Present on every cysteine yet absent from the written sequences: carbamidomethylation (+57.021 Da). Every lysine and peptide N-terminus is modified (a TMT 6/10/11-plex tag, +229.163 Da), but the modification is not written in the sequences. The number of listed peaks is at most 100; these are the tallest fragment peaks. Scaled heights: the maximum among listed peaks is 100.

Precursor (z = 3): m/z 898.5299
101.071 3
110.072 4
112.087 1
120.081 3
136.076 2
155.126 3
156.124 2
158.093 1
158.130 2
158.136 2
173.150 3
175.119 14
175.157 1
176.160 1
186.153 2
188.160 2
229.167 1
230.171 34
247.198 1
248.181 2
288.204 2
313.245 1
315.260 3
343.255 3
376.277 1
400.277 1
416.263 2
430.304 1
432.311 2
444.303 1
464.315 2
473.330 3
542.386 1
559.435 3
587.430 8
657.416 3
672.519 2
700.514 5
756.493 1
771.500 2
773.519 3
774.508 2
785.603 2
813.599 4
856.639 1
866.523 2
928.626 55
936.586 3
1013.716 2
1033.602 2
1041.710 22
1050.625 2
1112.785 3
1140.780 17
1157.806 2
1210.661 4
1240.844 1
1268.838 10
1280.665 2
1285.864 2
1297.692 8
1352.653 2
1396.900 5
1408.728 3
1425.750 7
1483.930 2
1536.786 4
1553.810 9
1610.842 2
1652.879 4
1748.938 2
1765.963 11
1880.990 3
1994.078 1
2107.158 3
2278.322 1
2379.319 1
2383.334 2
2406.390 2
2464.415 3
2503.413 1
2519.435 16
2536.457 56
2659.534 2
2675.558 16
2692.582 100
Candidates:
* KLLDLVQQSCNYKQLR (prob. 0.99)
PTMs: only the fixed ones | Formula: C111[13C]12H208N29[15N]3O32S | Theoretical neutral mass: 2692.5667 Da | Intensity explained: 51% | Protein: NHP2-like protein 1 (SNU13, P55769) | Observed mass: 2692.568 Da
Peak identities:
175.119 y1
288.204 y2
416.263 y3
773.519 y4
936.586 y5
1050.625 y6
1210.661 y7
1297.692 y8
1425.750 y9
1553.810 y10
1652.879 y11
1765.963 y12
1880.990 y13
1994.078 y14
2107.158 y15
587.430 b1
700.514 b2
813.599 b3
928.626 b4
1041.710 b5
1140.780 b6
1268.838 b7
1396.900 b8
1483.930 b9
2278.322 b13
2406.390 b14
158.093 y1-17
756.493 y4-17
1033.602 y6-17
1280.665 y8-17
1408.728 y9-17
1536.786 y10-17
1748.938 y12-17
559.435 a1
672.519 a2
785.603 a3
1013.716 a5
1112.785 a6
1240.844 a7
101.071 Imm-Q
112.087 Imm-R-17
136.076 Imm-Y
230.171 cleaved tag

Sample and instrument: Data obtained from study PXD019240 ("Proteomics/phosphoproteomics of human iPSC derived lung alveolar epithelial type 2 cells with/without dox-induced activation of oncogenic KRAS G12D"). Sampled organism(s): Homo sapiens. The sample was digested using trypsin. Recorded on Q Exactive HF-X. The software merged each recognised isotope cluster into one peak at charge 1.